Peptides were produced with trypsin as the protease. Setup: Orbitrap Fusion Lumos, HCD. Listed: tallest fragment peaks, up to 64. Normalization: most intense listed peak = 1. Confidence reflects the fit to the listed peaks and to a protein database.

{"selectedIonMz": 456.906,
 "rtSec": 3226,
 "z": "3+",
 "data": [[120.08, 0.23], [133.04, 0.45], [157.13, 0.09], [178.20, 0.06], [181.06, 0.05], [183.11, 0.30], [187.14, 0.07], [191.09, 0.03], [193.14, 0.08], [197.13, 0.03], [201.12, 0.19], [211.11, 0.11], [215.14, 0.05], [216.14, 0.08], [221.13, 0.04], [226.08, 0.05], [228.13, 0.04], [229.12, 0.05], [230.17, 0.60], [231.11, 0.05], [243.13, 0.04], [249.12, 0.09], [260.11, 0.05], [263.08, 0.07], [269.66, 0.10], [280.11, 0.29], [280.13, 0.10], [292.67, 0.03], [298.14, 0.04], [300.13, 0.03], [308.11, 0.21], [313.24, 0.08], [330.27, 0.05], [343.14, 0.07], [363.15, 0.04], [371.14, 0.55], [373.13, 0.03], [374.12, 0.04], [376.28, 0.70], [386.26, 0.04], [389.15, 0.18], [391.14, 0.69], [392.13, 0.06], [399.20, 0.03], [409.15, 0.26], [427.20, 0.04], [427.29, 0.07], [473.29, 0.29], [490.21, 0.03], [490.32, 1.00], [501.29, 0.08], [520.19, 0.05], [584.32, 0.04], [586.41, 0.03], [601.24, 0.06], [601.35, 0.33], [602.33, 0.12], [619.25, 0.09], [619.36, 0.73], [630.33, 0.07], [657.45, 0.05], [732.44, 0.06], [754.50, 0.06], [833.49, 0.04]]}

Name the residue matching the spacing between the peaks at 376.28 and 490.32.
Taking the difference yields 114.04, in agreement with asparagine (N), residue mass 114.04.

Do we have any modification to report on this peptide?
Yes (carbamidomethylation on C3 and a TMT 6/10/11-plex tag on K9).

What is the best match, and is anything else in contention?
EVC[Carbamidomethyl]FTIENK[TMT6plex]
P(correct): 99%

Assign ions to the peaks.
490.32 (y2); 619.36 (y3); 376.28 (y1); 391.14 (internal C[Carbamidomethyl]FT-H2O); 230.17 (tag ion); 371.14 (b3-H2O); 133.04 (imm(C(cam))); 601.35 (y3-H2O); 280.11 (internal C[Carbamidomethyl]F-CO); 473.29 (y2-NH3); 409.15 (internal C[Carbamidomethyl]FT); 120.08 (imm(F)); 308.11 (internal C[Carbamidomethyl]F); 201.12 (a2); 389.15 (b3); 602.33 (y3-NH3); 211.11 (b2-H2O); 249.12 (internal FT); 619.25 (b5-H2O); 187.14 (internal TI-CO); 732.44 (y4); 260.11 (internal VC[Carbamidomethyl]); 229.12 (b2); 215.14 (internal TI); 231.11 (internal FT-H2O); 243.13 (internal IE); 221.13 (internal FT-CO); 833.49 (y5); 197.13 (internal TI-H2O)